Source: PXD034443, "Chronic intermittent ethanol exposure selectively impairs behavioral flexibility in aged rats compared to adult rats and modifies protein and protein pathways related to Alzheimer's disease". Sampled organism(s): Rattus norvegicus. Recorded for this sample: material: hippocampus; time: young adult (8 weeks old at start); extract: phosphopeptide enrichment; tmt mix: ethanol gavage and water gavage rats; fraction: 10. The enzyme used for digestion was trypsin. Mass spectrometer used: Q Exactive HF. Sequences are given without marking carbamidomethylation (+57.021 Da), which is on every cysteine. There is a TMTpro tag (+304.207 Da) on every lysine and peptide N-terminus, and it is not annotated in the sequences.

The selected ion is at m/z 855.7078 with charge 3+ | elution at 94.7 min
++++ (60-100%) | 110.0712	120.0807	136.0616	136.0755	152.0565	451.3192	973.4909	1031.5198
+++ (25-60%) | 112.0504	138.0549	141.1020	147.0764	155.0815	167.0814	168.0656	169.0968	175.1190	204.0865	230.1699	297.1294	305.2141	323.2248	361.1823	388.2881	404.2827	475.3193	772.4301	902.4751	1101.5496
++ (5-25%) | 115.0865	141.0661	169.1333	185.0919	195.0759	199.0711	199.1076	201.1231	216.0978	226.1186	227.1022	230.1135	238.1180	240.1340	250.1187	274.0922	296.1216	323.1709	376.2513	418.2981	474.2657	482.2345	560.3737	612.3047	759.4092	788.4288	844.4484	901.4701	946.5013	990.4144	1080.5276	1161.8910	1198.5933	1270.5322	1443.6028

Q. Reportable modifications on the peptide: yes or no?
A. Yes, phosphorylation on S4 and phosphorylation on S9.

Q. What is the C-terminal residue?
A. Arginine, i.e. R.

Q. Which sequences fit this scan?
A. VAQS[+79.9663]DGEES[+79.9663]PAEEGQLLGER, firm

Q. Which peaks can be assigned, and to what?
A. 175.1190 y1, 305.2141 whole tag, 361.1823 y3, 404.2827 b1, 474.2657 y4, 475.3193 b2, 772.4301 y7, 844.4484 b6-H3PO4, 901.4701 y8, 973.4909 b7-H3PO4, 1101.5496 y10, 1198.5933 y11

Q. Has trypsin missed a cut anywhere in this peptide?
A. Zero.

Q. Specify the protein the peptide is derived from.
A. Protein transport protein Sec31A (Sec31a, Q9Z2Q1), residues 523 to 542.

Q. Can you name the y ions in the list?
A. y1, y3, y4, y7, y8, y10 and y11.